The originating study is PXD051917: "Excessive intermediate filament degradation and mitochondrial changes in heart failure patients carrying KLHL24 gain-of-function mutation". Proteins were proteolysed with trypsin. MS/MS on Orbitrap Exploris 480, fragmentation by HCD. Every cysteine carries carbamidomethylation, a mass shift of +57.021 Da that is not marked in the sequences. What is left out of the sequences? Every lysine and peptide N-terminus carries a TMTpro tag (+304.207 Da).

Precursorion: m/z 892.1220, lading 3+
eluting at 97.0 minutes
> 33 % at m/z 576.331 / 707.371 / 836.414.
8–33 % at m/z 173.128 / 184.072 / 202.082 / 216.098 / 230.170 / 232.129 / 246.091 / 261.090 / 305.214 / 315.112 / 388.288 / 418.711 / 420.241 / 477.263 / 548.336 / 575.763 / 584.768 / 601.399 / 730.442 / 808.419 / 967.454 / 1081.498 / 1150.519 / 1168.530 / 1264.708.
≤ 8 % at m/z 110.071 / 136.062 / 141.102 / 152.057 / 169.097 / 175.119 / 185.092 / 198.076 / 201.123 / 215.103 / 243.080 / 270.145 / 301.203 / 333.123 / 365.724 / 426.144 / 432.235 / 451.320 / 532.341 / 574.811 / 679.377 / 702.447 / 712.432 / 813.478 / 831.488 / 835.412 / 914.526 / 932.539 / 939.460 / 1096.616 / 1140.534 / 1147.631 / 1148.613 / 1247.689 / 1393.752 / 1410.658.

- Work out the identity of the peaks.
  232.13 y2 +NV; 1096.62 y7; 1264.71 y9 +PA; 1393.75 y10 +E; 420.24 b1 +D; 477.26 b2 +G; 576.33 b3 +V; 707.37 b4 +M; 836.41 b5 +E; 967.45 b6 +M; 1081.50 b7 +N; 1168.53 b8 +S; 1410.66 b10 +IE; 215.10 y2-NH3; 1247.69 y9-NH3; 1150.52 b8-H2O; 548.34 a3; 679.38 a4; 808.42 a5; 939.46 a6; 1140.53 a8; 141.10 internal PA-CO; 169.10 internal PA; 173.13 internal SI-CO; 184.07 internal NS-H2O; 201.12 internal SI; 202.08 internal NS; 216.10 internal TN; 243.08 internal ME-H2O; 246.09 internal MN; 261.09 internal ME; 315.11 internal MNS-H2O; 333.12 internal MNS; 601.40 internal PAK; 730.44 internal EPAK; 831.49 internal PAKET; 932.54 internal PAKETT; 305.21 cleaved tag

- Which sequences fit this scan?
  DGVMEMNSIEPAKETTTNV
Conf.: confident, 99%

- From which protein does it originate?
  Solute carrier family 2, facilitated glucose transporter member 3 (SLC2A3, P11169), residues 478 to 496.